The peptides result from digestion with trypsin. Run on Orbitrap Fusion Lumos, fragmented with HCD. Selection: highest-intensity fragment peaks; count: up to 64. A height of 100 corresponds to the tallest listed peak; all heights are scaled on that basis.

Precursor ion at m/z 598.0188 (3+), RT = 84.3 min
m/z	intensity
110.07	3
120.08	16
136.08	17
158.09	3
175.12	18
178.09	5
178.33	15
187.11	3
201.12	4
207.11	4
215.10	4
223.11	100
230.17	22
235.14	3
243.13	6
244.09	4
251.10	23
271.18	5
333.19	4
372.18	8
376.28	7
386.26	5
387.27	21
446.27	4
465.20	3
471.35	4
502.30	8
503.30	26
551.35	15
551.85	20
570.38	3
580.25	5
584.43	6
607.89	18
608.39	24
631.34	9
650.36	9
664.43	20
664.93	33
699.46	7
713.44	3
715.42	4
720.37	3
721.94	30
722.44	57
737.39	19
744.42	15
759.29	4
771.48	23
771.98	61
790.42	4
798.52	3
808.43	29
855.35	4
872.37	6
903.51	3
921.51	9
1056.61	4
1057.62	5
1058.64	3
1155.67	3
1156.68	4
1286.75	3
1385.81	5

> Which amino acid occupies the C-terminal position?
Arginine [R].

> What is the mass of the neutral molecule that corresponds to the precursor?
1791.035 Da, found by subtracting 1.00728 from the m/z and multiplying the difference by 3.

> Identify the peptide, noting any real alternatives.
#1 SYVDLLK[+229.1629]LEDVLR - confident

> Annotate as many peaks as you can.
imm. Y = 136.08 | y1-NH3 = 158.09 | y1 = 175.12 | internal-VD-CO = 187.11 | internal-VD = 215.10 | a2 = 223.11 | intact tag = 230.17 | internal-LE = 243.13 | b2 = 251.10 | y2-NH3 = 271.18 | y3 = 387.27 | b4 = 465.20 | internal-LK[+229.1629] = 471.35 | y4 = 502.30 | y7++ = 551.35 | y7++ isotope = 551.85 | internal-LLK[+229.1629] = 584.43 | y8++ = 607.89 | y8++ isotope = 608.39 | y5 = 631.34 | y9++ = 664.43 | internal-DLLK[+229.1629] = 699.46 | internal-K[+229.1629]LED = 715.42 | y10++ = 721.94 | y6 = 744.42 | y11++ = 771.48

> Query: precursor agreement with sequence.
With a calculated m/z of 598.0188, the error comes to 0.0 ppm.